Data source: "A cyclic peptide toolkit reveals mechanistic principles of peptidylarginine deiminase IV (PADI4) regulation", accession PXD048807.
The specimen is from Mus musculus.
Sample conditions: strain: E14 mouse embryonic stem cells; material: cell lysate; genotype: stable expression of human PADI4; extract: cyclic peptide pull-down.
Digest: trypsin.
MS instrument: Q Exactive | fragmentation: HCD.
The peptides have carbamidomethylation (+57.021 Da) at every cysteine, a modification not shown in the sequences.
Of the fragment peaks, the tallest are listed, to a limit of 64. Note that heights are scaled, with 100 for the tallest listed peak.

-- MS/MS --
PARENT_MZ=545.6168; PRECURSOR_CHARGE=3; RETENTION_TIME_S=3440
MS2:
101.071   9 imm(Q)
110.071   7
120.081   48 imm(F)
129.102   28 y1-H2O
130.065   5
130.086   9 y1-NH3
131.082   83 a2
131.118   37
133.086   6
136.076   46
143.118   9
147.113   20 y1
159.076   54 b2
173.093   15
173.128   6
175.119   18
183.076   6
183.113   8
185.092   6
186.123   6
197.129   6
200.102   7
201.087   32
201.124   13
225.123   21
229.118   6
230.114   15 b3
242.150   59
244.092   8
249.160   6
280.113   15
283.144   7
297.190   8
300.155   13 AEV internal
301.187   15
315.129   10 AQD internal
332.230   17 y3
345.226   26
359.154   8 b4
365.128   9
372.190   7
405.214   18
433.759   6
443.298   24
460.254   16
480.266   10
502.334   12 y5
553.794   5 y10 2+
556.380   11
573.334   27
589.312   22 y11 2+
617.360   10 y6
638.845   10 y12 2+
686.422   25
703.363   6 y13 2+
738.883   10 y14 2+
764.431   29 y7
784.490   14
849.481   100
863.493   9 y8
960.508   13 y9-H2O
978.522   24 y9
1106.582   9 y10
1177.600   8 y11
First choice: SAAEVAQDVFDAVGKK
Probability correct: 0.99
Competing matches: -
Modifications: none; Theoretical neutral mass: 1633.8312 Da; Precursor error: -1.6 ppm; Bonds covered: 12 of 15; Protein match: Dehydrogenase/reductase SDR family member 7B (Dhrs7b, Q99J47); Protein positions: 266-281; Protein's organism: Mus musculus; Residues the ladder does not order: S1-A2, A12-V13, G14-K15
Probably co-isolated: LQYLIDLGR, 2+, precursor 545.82. Ions: y1 = 175.119, b2 = 242.150, y3 = 345.226, b3 = 405.214, y5 = 573.334, y6 = 686.422, y7 = 849.481